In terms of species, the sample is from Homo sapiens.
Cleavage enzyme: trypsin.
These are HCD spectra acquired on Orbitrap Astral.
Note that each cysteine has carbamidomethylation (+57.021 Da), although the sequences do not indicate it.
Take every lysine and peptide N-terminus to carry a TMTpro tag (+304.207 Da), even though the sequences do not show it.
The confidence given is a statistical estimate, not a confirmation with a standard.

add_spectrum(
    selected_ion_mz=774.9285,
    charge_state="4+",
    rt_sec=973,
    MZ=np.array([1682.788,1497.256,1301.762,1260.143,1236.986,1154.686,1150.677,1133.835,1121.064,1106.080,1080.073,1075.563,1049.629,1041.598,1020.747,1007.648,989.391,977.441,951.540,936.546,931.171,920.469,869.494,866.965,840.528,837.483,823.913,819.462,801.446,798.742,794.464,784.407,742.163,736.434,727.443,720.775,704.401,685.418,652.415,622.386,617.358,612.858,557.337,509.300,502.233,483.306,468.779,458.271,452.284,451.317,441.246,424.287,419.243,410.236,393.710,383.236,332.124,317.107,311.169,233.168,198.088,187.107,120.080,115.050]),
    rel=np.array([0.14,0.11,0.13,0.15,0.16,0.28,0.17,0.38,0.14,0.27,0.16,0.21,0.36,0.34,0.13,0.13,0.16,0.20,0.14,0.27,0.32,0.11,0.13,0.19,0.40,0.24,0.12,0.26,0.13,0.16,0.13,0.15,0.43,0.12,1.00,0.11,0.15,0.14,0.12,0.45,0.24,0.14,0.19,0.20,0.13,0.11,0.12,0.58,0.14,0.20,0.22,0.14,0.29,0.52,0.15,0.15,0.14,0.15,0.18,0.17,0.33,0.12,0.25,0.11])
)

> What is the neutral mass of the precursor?
Mass (neutral) 3095.685 Da, computed as (m/z − 1.00728) × 4.

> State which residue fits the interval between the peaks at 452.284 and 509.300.
Observed difference: 57.016. Matching residue: glycine (G). Residue mass: 57.021.

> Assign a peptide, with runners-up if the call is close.
FGLNTVLTTDNSDLFINSIGIVPSVR, probability 99%

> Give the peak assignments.
| m/z | ion |
|---|---|
| 120.080 | immonium F |
| 187.107 | int. SV |
| 317.107 | int. DNS |
| 424.287 | a1 |
| 441.246 | y4-NH3 |
| 452.284 | b1 |
| 458.271 | y4 |
| 509.300 | b2 |
| 557.337 | y5 |
| 622.386 | b3 |
| 652.415 | y6-H2O |
| 727.443 | y7 |
| 736.434 | b4 |
| 819.462 | b5-H2O |
| 837.483 | b5 |
| 840.528 | y8 |
| 936.546 | b6 |
| 1041.598 | y10 |
| 1049.629 | b7 |
| 1150.677 | b8 |
| 1154.686 | y11 |
| 1301.762 | y12 |

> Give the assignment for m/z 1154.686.
For m/z 1154.686, the assignment is y11: the last 11 residues (INSIGIVPSVR), charge 1+.

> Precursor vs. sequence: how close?
Computed m/z 774.9280, giving +0.7 ppm error.

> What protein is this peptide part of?
Prenylcysteine oxidase 1 (PCYOX1, Q9UHG3), residues 365 to 390.

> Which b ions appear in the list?
b1, b2, b3, b4, b5, b6, b7 and b8.